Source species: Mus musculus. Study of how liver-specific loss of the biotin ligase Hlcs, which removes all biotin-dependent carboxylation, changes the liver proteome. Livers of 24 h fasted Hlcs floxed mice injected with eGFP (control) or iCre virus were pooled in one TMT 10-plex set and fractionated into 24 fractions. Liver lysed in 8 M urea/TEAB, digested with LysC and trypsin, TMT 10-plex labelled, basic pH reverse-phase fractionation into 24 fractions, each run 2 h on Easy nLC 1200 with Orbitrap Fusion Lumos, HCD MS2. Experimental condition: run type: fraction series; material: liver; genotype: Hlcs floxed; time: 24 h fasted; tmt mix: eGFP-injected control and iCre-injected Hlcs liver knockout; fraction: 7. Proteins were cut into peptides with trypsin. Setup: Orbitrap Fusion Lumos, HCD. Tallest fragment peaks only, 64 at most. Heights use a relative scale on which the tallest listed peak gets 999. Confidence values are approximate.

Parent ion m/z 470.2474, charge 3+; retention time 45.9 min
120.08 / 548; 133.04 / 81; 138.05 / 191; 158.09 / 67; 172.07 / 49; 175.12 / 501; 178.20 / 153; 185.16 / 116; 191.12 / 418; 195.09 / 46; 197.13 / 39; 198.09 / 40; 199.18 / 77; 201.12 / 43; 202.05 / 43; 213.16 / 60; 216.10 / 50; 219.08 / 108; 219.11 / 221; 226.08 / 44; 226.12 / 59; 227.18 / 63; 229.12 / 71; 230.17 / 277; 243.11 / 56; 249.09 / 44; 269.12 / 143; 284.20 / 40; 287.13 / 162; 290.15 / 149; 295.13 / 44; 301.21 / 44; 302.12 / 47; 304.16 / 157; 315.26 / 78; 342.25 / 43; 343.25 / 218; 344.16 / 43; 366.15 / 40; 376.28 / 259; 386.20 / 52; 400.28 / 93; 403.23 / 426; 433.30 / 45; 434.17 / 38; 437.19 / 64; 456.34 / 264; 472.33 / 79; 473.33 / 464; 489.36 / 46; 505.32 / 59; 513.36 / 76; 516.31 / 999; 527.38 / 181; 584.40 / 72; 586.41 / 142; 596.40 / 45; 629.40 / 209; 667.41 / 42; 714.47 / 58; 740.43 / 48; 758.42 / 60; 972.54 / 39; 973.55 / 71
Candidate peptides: {"AFAM[Oxidation]TNQILVER": "99%"}
Modifications: oxidation on M4 | Elemental formula: C61H101N17O19S | Theoretical neutral mass: 1407.7180 Da | Mass error: +1.7 ppm | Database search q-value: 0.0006 | Protein match: Carbamoyl-phosphate synthase [ammonia], mitochondrial (Cps1, Q8C196) | Residues: 613-624
Ions assigned: y1 (175.12), y2 (304.16), y3 (403.23), y4 (516.31), y5 (629.40), y8 (972.54), b2 (219.11), b3 (290.15), b4 (437.19), y1-NH3 (158.09), y2-NH3 (287.13), y3-NH3 (386.20), y6-NH3 (740.43), a2 (191.12), internal LV-CO (185.16), internal TN-H2O (198.09), internal IL-CO (199.18), internal VE-CO (201.12), internal LV (213.16), internal TN (216.10), internal AM[Oxidation] (219.08), internal IL (227.18), internal VE (229.12), internal NQ (243.11), internal M[Oxidation]T (249.09), internal TNQ (344.16), internal FAM[Oxidation] (366.15), internal AM[Oxidation]TN (434.17), imm F (120.08)